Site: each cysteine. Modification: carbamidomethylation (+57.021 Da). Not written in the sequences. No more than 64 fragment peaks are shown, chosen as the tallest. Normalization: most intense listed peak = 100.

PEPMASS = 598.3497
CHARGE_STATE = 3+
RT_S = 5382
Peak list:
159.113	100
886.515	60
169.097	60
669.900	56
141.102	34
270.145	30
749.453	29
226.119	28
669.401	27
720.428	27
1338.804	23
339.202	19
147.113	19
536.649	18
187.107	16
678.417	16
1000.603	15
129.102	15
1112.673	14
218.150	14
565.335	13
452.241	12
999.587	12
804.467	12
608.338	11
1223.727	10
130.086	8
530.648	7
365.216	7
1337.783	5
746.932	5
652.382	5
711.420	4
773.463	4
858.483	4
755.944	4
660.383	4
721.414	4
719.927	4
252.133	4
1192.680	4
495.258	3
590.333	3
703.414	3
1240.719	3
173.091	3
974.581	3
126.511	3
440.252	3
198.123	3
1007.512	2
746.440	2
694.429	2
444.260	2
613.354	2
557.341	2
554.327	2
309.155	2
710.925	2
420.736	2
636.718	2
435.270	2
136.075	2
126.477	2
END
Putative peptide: SVPATPQLLHALLSFAK
Probability correct: 99%
Also possible: n/a
PTMs: none | Molecular formula: C84H137N21O22 | Precursor error: +1.4 ppm | Share of listed intensity explained: 68% | Cleavages seen: 13 of 16 | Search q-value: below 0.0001 | Protein: Uncharacterized protein (SMACR_03273, A0A8S9A4T7) | Location: 359-375 | Residues the ladder does not order: S1-V2, P3-A4, L13-S14
Fragment assignments:
y1-H2O	129.10
y1-NH3	130.09
y1	147.11
a2	159.11
b2-H2O	169.10
internal AT	173.09
b2	187.11
internal PQ-CO	198.12
y2	218.15
internal PQ	226.12
internal PAT-H2O	252.13
internal PAT	270.15
internal PQL	339.20
y3	365.22
internal LLHA	435.27
internal TPQL	440.25
internal PATPQ	495.26
y5	565.34
internal PATPQL	608.34
y12-H2O^2	660.38
y12^2	669.40
y6	678.42
y13-H2O^2	710.93
y13-NH3^2	711.42
y13^2	719.93
y14-H2O^2	746.44
y14-NH3^2	746.93
y7	749.45
y8	886.52
y9	999.59
y10	1112.67
y11-NH3	1223.73
y11	1240.72
y12	1337.78

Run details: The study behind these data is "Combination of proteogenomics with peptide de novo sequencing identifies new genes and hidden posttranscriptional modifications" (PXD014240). Organism of origin: Sordaria macrospora. The enzyme used for digestion was trypsin.